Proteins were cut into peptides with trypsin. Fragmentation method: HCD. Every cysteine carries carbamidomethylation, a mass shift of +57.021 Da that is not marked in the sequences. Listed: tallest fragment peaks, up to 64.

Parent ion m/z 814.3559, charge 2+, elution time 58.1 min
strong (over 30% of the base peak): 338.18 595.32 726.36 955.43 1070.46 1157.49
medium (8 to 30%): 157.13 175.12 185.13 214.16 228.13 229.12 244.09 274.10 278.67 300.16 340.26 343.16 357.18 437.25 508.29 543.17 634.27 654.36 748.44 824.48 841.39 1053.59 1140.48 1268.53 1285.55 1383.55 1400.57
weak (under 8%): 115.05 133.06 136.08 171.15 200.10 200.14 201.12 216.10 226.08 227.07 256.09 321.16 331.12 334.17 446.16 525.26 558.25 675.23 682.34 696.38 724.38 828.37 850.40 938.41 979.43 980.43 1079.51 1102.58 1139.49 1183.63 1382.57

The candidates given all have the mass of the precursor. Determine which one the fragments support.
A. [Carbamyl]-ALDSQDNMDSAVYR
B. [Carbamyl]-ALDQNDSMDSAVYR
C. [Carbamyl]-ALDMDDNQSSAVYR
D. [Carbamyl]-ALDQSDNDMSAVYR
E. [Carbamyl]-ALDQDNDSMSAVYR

[Carbamyl]-ALDQSDNDMSAVYR, choice D. b and y ions with a match: 14 for A, 12 for B, 10 for C, 16 for D and 12 for E.

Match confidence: confident, 99%
Peak assignments: 1157.49: y_10, 338.18: y_2, 1070.46: y_9, 595.32: y_5, 955.43: y_8, 726.36: y_6, 437.25: y_3, 1400.57: y_12, 1285.55: y_11, 841.39: y_7, 1268.53: y_11-NH3, 508.29: y_4, 244.09: DQ internal, 175.12: y_1, 228.13: b_2, 357.18: LDQ internal, 229.12: LD internal, 343.16: b_3, 634.27: y_11-H2O²⁺, 1383.55: y_12-NH3, 115.05: b_1, 331.12: DQS internal, 216.10: QS internal, 200.14: a_2, 321.16: y_2-NH3, 136.08: imm. Y, 558.25: b_5, 334.17: AVY internal, 201.12: LD-CO internal, 446.16: DQSD internal, 1382.57: y_12-H2O